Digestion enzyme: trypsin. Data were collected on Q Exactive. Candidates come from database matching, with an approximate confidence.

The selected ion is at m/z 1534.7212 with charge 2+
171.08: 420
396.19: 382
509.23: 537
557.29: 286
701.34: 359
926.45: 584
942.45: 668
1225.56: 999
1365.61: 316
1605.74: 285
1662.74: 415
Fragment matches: 557.29 -> y5 | 701.34 -> y7 | 942.45 -> y10 | 1225.56 -> y13 | 1605.74 -> y17 | 1662.74 -> y18 | 171.08 -> int. P[Oxidation]G | 396.19 -> int. P[Oxidation]GPQ | 509.23 -> int. P[Oxidation]GPPGS
Interpretation: GIP[Oxidation]GPPGSP[Oxidation]GPQGFQGPPGEPGEPGSSGPMGPR
How sure: very low, 10%
Also possible: GIPGPP[Oxidation]GSP[Oxidation]GPQGFQGPPGEPGEPGSSGPMGPR (very low, 10%); GIP[Oxidation]GPP[Oxidation]GSPGPQGFQGPPGEPGEPGSSGPMGPR (very low, 10%)
Localization is not certain.
Measured neutral mass: 3067.428 Da